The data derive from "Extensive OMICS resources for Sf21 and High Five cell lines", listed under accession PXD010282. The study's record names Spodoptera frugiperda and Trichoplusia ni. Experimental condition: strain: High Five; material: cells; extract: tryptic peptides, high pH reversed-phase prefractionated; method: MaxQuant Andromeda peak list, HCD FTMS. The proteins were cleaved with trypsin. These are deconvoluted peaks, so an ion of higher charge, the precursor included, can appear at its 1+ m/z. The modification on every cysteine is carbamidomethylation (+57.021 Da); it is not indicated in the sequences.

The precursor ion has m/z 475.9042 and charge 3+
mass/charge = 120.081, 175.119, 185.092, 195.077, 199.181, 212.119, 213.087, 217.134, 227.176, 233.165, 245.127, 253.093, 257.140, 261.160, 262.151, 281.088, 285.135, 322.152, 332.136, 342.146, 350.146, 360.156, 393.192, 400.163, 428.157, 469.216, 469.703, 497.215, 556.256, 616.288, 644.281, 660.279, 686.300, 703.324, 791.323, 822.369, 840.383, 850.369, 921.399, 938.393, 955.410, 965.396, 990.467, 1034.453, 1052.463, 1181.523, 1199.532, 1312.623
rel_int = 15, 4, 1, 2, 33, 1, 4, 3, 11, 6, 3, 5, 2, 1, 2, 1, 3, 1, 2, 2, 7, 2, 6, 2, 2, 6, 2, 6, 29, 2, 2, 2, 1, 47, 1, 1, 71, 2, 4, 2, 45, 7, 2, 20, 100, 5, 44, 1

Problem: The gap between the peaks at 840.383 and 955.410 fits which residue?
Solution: The observed gap, 115.027, agrees with the residue mass of aspartate (D), 115.027.

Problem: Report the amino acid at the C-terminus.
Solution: The residue is arginine (R).

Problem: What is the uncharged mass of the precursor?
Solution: 1424.691 Da, where the mass equals 3 times (m/z − 1.00728).

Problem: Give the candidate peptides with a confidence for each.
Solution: LLFPDHFYMSR
Match confidence: almost certain

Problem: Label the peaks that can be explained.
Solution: 175.119 (y1) | 262.151 (y2) | 393.192 (y3) | 556.256 (y4) | 703.324 (y5) | 840.383 (y6) | 955.410 (y7) | 1052.463 (y8) | 1199.532 (y9) | 1312.623 (y10) | 227.176 (b2) | 245.127 (y2-NH3) | 686.300 (y5-NH3) | 822.369 (y6-H2O) | 1034.453 (y8-H2O) | 1181.523 (y9-H2O) | 199.181 (a2) | 185.092 (internal PD-CO) | 213.087 (internal PD) | 233.165 (internal LF-CO) | 253.093 (internal DH) | 257.140 (internal HF-CO) | 261.160 (internal LF) | 285.135 (internal HF) | 350.146 (internal PDH) | 360.156 (internal FPD) | 400.163 (internal DHF) | 497.215 (internal FPDH) | 660.279 (internal PDHFY) | 791.323 (internal PDHFYM) | 120.081 (Imm-F)